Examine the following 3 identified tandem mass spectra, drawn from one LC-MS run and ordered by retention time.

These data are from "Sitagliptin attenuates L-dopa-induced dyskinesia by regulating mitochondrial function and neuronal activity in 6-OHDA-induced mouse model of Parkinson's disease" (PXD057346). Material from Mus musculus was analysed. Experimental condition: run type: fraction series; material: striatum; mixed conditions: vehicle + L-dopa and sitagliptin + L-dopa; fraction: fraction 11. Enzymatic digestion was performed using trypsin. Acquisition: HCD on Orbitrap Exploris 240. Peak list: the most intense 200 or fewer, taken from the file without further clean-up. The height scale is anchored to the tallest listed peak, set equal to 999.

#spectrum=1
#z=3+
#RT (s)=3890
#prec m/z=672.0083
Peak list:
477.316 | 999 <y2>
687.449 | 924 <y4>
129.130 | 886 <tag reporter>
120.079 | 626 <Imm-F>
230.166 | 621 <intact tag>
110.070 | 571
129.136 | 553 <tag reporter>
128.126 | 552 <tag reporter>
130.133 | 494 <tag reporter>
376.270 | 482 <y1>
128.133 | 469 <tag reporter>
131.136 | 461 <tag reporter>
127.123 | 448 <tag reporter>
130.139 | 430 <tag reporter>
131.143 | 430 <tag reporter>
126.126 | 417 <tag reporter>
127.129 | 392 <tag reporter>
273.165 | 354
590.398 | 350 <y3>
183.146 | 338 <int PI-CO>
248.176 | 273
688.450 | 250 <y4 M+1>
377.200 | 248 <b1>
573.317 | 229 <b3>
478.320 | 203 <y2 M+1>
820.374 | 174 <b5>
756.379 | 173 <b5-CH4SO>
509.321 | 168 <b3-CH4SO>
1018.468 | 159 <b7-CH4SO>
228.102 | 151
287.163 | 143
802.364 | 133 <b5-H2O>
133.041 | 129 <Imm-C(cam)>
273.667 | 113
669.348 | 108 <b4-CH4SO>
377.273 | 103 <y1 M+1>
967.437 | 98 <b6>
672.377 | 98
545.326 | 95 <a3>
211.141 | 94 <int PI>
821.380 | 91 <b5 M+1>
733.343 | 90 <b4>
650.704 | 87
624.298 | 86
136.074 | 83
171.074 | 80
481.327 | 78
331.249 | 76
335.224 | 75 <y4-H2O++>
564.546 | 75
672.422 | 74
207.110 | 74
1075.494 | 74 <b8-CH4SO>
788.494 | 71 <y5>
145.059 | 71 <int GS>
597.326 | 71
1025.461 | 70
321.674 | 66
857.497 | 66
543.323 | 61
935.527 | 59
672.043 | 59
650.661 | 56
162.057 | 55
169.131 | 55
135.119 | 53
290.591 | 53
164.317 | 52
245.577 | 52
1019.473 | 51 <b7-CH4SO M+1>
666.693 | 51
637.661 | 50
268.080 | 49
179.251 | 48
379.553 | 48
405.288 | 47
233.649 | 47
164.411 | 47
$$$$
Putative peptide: [+229.1629]-M[+15.9949]PVC[+57.0215]SFN[+0.9840]GSTPITK[+229.1629]
Confidence: 0.90
Other candidates: none
Modified residues: a TMT 6/10/11-plex tag on the N-terminus, oxidation on M1, carbamidomethylation on C4, deamidation on N7 and a TMT 6/10/11-plex tag on K14; Explained intensity: 78%; Backbone bonds with an ion: 10 of 13; Protein match: Reticulon-3 (Rtn3, Q9ES97)

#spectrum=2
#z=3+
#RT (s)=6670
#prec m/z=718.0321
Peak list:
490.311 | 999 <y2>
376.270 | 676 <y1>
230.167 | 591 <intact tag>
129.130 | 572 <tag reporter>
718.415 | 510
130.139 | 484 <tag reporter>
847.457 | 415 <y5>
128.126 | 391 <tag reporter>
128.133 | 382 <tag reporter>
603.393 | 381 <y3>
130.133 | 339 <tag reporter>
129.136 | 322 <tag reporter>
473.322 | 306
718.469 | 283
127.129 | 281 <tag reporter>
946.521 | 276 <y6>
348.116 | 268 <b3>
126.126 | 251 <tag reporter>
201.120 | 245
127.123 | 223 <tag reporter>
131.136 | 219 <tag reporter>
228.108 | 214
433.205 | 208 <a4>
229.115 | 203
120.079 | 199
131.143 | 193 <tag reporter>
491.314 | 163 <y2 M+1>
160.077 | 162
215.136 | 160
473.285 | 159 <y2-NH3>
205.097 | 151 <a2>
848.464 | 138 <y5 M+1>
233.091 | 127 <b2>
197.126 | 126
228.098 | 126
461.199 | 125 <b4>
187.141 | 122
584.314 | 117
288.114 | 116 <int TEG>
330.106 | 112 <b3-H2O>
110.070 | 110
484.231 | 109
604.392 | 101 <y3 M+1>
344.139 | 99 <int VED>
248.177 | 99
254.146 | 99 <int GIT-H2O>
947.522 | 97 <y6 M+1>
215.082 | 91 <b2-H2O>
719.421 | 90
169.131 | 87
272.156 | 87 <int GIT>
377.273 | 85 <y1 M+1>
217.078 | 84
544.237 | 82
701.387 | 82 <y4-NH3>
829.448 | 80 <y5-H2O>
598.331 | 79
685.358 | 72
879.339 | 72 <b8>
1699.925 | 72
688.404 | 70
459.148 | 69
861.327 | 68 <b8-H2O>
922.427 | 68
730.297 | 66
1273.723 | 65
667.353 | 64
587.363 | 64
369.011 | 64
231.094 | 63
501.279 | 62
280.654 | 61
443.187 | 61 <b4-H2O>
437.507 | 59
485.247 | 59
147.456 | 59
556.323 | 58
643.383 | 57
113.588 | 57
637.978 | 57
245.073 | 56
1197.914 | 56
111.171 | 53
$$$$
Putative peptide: MTDIMTEGITIVEDINK[+229.1629]
Confidence: 0.90
Other candidates: none
Modified residues: a TMT 6/10/11-plex tag on K17; Explained intensity: 66%; Backbone bonds with an ion: 9 of 16; Protein match: Syntaxin-binding protein 1 (Stxbp1, O08599)

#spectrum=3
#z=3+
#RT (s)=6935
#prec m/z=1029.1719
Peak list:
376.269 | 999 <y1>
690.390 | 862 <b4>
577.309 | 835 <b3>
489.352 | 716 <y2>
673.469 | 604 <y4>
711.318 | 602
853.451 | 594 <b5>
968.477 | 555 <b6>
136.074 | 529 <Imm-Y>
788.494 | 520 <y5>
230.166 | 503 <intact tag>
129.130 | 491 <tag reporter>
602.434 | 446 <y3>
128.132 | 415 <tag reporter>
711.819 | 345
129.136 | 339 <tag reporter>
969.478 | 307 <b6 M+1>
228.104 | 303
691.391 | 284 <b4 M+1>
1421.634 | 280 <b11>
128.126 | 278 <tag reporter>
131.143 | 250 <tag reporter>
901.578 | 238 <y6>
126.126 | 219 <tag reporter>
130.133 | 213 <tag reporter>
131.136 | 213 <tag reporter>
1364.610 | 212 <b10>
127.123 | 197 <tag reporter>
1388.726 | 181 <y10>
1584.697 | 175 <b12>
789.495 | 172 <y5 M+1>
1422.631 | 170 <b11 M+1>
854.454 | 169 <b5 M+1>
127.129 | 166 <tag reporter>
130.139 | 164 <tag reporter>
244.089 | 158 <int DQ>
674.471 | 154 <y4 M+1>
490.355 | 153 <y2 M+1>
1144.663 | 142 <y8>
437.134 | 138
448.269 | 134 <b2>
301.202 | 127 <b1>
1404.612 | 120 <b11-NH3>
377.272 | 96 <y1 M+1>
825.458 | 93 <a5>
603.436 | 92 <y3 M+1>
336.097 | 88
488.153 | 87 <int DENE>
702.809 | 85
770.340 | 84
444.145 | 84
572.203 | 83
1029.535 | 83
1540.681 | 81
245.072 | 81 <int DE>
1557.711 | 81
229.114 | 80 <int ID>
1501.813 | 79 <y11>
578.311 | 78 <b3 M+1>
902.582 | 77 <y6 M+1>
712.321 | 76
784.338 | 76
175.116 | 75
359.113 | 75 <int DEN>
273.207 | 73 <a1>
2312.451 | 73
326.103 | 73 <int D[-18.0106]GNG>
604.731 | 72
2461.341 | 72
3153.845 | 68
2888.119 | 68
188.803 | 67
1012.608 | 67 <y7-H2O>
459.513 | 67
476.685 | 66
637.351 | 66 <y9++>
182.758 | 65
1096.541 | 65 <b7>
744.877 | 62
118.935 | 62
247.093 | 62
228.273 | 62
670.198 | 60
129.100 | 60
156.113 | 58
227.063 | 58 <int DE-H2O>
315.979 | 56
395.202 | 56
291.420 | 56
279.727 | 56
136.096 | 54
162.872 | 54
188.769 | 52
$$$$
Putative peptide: [+229.1629]-AFELYDQD[-18.0106]GNGYIDENELDALLK[+229.1629]
Confidence: 0.85
Other candidates: another sequence or form 0.15
Modified residues: a TMT 6/10/11-plex tag on the N-terminus, dehydration on D8 and a TMT 6/10/11-plex tag on K23; Explained intensity: 80%; Backbone bonds with an ion: 19 of 22; Protein match: Calbindin (Calb1, P12658)